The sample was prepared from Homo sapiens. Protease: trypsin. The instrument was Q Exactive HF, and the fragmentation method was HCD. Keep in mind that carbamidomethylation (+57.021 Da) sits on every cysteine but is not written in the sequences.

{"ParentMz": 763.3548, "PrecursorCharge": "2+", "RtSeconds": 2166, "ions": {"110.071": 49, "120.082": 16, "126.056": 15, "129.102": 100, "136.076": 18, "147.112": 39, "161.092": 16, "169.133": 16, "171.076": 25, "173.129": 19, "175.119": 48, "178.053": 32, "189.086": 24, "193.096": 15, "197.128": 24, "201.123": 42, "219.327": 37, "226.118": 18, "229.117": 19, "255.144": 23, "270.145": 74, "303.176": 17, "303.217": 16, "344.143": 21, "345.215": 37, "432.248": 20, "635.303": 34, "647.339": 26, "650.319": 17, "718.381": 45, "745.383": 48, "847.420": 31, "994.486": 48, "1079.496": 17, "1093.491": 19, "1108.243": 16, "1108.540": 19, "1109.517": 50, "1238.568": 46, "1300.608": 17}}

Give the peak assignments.
147.112 y1+ +K, 345.215 y3+ +PT, 432.248 y4+ +S, 647.339 y6+ +NT, 718.381 y7+ +A, 847.420 y8+ +E, 994.486 y9+ +F, 1109.517 y10+ +D, 1238.568 y11+ +E, 189.086 b2+ +ST, 129.102 y1-H2O+, 171.076 b2-H2O+, 270.145 b3-H2O+, 161.092 a2+, 173.129 int(TV-CO), 201.123 int(TV), 229.117 int(VE), 120.082 imm. F

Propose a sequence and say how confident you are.
STVEDFEANTSPTK
Conf.: near certain